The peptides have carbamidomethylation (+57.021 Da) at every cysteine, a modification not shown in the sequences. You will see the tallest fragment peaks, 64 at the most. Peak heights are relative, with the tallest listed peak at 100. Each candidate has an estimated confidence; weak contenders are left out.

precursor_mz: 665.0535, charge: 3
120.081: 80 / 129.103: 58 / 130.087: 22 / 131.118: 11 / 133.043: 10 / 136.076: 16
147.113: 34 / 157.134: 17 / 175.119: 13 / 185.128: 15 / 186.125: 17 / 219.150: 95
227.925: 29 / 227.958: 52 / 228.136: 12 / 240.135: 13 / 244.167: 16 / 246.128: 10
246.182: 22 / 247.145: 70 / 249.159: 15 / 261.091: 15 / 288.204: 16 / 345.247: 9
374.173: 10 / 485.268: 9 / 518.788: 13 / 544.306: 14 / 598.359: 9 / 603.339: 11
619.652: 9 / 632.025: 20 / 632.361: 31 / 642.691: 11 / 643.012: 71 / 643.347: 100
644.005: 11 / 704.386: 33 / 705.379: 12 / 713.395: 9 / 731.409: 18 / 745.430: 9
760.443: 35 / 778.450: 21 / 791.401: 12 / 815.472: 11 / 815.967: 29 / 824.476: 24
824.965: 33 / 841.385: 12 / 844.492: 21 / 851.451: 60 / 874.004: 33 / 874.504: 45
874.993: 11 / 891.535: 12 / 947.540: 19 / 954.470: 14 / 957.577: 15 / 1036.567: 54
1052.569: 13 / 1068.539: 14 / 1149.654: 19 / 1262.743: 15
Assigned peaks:
147.113  y1
246.182  y2
345.247  y3
603.339  y5
704.386  y6
851.451  y7
1036.567  y9
518.788  y9 2+
1149.654  y10
1262.743  y11
824.476  y14 2+
874.004  y15 2+
947.540  y16 2+
632.025  y16 3+
247.145  b2
731.409  b6
844.492  b7
957.577  b8
760.443  b13 2+
824.965  b14 2+
129.103  y1-H2O
130.087  y1-NH3
815.472  y14-H2O 2+
815.967  y14-NH3 2+
713.395  b6-H2O
219.150  a2
186.125  internal-GK
228.136  internal-VQ
120.081  imm. F
632.361  y16 3+ iso1
874.504  y15 2+ iso1
Proposed peptide: VFVQKEILGKFTEEVVK, probability 0.99
Elemental formula: C94H153N21O26
Calculated monoisotopic mass: 1992.1296 Da
Precursor error: +4.6 ppm
Intensity explained: 61%
Cleavages seen: 13 of 16
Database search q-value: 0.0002
Taxon: Heterocephalus glaber
Stretches of unproven order: Q4-E6, G9-K10

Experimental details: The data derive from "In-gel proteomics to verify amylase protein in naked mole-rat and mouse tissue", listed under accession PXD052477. The study covers Mus musculus and Heterocephalus glaber. Experimental condition: extract: in-gel tryptic digest. Cleaved with trypsin. Instrument: Orbitrap Exploris 480 (fragmentation by HCD).